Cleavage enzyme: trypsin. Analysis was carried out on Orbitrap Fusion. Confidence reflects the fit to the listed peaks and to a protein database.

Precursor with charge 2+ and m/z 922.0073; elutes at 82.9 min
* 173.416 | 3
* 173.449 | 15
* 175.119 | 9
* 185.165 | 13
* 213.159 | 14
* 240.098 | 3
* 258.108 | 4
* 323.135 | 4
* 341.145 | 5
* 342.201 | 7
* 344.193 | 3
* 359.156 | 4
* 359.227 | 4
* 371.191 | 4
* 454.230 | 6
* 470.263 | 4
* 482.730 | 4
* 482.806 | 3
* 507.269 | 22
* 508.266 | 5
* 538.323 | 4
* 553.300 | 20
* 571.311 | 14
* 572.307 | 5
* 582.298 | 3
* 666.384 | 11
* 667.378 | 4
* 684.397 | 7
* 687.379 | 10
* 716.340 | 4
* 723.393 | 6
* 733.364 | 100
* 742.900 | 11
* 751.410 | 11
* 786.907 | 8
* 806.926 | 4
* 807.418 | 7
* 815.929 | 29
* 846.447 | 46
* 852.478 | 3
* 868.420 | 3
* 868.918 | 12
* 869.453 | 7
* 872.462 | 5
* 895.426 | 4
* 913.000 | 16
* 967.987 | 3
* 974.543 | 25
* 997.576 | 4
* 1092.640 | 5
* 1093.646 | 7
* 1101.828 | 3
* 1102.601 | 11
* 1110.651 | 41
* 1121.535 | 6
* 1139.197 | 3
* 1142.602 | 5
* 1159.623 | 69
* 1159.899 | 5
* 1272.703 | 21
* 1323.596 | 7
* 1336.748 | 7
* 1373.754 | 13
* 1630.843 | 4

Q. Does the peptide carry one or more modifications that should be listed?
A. No modification to report.

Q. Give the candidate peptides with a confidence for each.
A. VIEQTIGQKLPEGFQR (0.99)

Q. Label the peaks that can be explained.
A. 175.119 (y1) | 507.269 (y4) | 733.364 (y6) | 846.447 (y7) | 974.543 (y8) | 1102.601 (y9) | 1159.623 (y10) | 1272.703 (y11) | 1373.754 (y12) | 687.379 (y12^2+) | 751.410 (y13^2+) | 1630.843 (y14) | 815.929 (y14^2+) | 872.462 (y15^2+) | 213.159 (b2) | 342.201 (b3) | 470.263 (b4) | 571.311 (b5) | 684.397 (b6) | 997.576 (b9) | 1110.651 (b10) | 1336.748 (b12) | 716.340 (y6-NH3) | 1142.602 (y10-NH3) | 742.900 (y13-NH3^2+) | 806.926 (y14-H2O^2+) | 807.418 (y14-NH3^2+) | 553.300 (b5-H2O) | 666.384 (b6-H2O) | 723.393 (b7-H2O) | 1092.640 (b10-H2O) | 185.165 (a2) | 913.000 (prec-H2O^2+) | 240.098 (internal EQ-H2O) | 258.108 (internal EQ) | 341.145 (internal EQT-H2O) | 359.156 (internal EQT) | 371.191 (internal IEQ)

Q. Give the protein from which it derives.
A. Multifunctional fusion protein (accD, A0AA41FID8, Enterocloster citroniae), residues 239 to 254 (shared; other genes: 3).

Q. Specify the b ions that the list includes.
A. b2, b3, b4, b5, b6, b9, b10 and b12.

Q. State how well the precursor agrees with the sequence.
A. From the calculated m/z, 922.0072, an error of +0.1 ppm follows.

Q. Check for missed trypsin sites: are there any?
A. Uncut after K9; total 1.